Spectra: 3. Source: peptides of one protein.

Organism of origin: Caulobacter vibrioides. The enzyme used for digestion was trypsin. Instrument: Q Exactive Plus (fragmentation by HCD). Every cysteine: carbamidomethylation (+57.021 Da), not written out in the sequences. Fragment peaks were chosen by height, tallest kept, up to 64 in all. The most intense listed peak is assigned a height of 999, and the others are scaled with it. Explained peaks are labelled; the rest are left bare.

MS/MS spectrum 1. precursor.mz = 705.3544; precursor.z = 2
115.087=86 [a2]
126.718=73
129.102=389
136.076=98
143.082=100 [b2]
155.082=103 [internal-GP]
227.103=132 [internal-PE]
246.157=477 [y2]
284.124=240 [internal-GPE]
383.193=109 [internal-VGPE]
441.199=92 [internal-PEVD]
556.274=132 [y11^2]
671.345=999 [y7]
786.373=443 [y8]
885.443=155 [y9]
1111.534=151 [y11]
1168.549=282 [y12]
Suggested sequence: AAVGPEVDPAAADAR [0.99]

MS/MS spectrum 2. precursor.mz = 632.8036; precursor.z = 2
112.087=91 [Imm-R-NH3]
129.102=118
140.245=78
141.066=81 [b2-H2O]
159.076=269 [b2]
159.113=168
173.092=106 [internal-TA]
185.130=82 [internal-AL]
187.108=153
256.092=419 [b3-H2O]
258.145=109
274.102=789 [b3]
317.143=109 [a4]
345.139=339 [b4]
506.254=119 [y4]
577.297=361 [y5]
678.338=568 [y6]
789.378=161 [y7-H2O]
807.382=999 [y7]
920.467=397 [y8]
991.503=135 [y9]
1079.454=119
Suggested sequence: ASDALETAETTR [0.99]

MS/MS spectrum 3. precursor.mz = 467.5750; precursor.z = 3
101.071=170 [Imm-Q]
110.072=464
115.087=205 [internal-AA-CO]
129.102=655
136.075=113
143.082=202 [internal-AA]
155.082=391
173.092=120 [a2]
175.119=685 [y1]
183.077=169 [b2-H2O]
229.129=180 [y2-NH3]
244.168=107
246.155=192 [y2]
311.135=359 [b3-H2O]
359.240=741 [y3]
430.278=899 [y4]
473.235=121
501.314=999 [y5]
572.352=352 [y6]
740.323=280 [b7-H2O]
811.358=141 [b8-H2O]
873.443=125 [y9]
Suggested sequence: EAQAKDDAAAALAR [0.99]

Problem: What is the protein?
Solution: Chromosome partition protein Smc (smc, B8GZ28).

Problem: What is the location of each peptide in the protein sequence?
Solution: EAQAKDDAAAALAR (331-344), AAVGPEVDPAAADAR (427-441), ASDALETAETTR (845-856).

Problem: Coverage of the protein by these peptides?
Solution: Coverage by residue: 41 of 1147 (4%).